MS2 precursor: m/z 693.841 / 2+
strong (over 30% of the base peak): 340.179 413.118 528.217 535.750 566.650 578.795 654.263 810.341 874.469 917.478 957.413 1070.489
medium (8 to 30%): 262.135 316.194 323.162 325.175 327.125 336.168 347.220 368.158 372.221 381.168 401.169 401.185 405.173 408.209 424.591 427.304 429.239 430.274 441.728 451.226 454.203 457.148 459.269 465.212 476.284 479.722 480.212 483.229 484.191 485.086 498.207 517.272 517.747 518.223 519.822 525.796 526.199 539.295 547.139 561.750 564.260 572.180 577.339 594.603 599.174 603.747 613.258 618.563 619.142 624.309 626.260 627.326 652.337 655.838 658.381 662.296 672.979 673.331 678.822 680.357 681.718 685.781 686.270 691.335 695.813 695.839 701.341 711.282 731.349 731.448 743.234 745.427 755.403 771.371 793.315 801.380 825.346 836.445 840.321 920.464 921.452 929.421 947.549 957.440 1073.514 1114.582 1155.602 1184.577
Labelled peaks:
m/z 430.27: y4
m/z 577.34: y5 +F
m/z 413.12: b3 +DC[Carbamidomethyl]H
m/z 526.20: b4 +L
m/z 654.26: b5 +Q
m/z 711.28: b6 +G
m/z 810.34: b7 +V
m/z 957.41: b8 +F
m/z 1070.49: b9 +L
m/z 535.75: b9(2+)
m/z 793.32: b7-NH3
m/z 498.21: a4
m/z 626.26: a5
m/z 929.42: a8
Shortlist:
* DC[Carbamidomethyl]HLQGVFLLAN (prob. 99%)
PTMs: carbamidomethylation on C2 | Molecular formula: C61H95N17O18S | Observed mass: 1385.667 Da | Peptide ends: one end was not made by the enzyme | Order taken from the database: D1-H3, L10-N12

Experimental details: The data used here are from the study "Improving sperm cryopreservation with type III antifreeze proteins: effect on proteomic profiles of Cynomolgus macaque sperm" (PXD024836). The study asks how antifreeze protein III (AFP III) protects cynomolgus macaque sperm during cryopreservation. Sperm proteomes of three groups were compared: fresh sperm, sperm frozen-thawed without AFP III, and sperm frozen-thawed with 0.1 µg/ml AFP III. Cleavage enzyme: trypsin. Analysis was carried out on timsTOF Pro.